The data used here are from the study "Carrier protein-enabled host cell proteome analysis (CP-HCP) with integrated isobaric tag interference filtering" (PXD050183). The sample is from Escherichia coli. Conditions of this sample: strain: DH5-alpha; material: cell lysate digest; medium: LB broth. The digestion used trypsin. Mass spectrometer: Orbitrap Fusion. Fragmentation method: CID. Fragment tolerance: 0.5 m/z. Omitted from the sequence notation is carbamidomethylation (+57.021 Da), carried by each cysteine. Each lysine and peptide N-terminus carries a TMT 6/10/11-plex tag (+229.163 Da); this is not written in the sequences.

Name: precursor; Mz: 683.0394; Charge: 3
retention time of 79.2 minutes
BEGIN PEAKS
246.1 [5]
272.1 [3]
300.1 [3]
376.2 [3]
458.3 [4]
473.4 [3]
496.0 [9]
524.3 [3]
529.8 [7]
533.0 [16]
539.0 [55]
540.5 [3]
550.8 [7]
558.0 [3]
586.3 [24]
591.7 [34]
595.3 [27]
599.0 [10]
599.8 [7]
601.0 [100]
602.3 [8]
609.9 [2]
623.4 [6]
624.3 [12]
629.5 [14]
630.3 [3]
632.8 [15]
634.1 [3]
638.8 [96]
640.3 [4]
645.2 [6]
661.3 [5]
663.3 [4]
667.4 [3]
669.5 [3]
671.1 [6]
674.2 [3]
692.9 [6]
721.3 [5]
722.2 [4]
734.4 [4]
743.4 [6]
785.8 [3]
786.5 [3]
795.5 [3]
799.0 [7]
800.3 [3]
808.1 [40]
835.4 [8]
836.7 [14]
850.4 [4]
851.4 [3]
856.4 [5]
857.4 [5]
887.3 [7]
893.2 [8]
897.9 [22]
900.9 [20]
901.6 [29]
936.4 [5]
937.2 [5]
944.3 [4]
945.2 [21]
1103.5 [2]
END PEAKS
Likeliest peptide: IDKEGVFHTEWLD - fairly high
PTMs: only the fixed ones
Molecular formula: C89[13C]8H145N19[15N]2O27
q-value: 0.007
Protein: 6-phosphogluconate dehydrogenase, decarboxylating (gnd, P00350)
Location: 456-468
Neutral mass: 2046.096 Da
Fragment assignments:
- b11^3+, 601.0
- b12^3+, 638.8
- b10^3+, 539.0
- b10^2+, 808.1
- b11^2+, 900.9
- b7^2+, 624.3
- b9^3+, 496.0
- b8^2+, 692.9
- y5, 663.3
- b2, 458.3
- y11^2+, 795.5
- y9, 1103.5